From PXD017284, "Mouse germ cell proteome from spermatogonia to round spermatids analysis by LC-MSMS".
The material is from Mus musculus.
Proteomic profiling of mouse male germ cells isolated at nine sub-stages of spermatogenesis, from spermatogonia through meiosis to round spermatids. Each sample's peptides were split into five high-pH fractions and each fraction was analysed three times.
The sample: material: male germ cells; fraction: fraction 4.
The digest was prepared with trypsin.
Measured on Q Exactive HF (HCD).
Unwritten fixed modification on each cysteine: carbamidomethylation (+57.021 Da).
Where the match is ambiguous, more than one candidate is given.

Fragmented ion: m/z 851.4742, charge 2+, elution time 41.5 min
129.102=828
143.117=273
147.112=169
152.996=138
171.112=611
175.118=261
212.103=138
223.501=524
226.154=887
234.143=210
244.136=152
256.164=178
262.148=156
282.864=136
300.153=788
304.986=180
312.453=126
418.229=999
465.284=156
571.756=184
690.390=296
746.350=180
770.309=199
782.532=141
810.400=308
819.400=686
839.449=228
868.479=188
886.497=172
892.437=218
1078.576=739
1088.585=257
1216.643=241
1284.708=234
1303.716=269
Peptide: GLEVPKPAAPQPVPSSK (almost certain)
PTMs: none; Calculated mass: 1700.9461 Da; Share of listed intensity explained: 49%; Order taken from the database: G1-L2, P5-K6, P7-A9, P10-Q11, P12-V13, P14-S15
Fragment matches:
* 147.112 = y1
* 234.143 = y2
* 418.229 = y4
* 839.449 = y8
* 1078.576 = y11
* 1303.716 = y13
* 171.112 = b2
* 300.153 = b3
* 1088.585 = b11
* 1284.708 = b13
* 129.102 = y1-18
* 143.117 = a2